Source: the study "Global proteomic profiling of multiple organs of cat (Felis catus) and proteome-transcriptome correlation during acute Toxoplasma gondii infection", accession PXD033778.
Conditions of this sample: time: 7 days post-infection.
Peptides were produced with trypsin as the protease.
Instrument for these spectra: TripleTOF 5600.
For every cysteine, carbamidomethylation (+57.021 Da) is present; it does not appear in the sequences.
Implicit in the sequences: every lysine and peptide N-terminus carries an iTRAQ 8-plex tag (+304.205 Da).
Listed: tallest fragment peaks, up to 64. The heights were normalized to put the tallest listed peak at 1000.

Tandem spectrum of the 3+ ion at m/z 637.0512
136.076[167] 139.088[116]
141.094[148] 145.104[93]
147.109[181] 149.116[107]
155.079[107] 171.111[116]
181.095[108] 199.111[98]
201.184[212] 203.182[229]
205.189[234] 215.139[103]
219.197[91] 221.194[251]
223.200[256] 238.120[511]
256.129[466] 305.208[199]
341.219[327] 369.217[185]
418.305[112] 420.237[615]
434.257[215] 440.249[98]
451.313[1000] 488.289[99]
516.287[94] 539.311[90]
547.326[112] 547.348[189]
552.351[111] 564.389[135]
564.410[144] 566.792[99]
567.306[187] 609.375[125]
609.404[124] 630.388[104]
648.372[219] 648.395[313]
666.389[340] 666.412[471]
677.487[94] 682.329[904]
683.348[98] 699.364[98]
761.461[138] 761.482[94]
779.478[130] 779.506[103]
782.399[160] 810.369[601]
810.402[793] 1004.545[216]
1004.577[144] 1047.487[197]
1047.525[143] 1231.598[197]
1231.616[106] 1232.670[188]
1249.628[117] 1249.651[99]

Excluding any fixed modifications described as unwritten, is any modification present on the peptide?
No, there is none to report.

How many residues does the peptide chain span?
The peptide has 11 residues.

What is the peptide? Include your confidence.
ELTLQDVELLK, probability 0.99

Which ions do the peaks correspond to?
| m/z | ion |
|---|---|
| 451.313 | y1 |
| 564.410 | y2 |
| 677.487 | y3 |
| 434.257 | b1 |
| 547.348 | b2 |
| 648.395 | b3 |
| 761.461 | b4 |
| 1004.545 | b6 |
| 1232.670 | b8 |
| 630.388 | b3-18 |

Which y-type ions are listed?
y1, y2 and y3.

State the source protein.
RING-type E3 ubiquitin transferase (TRIM32, A0ABI7X7I2), residues 291 to 301.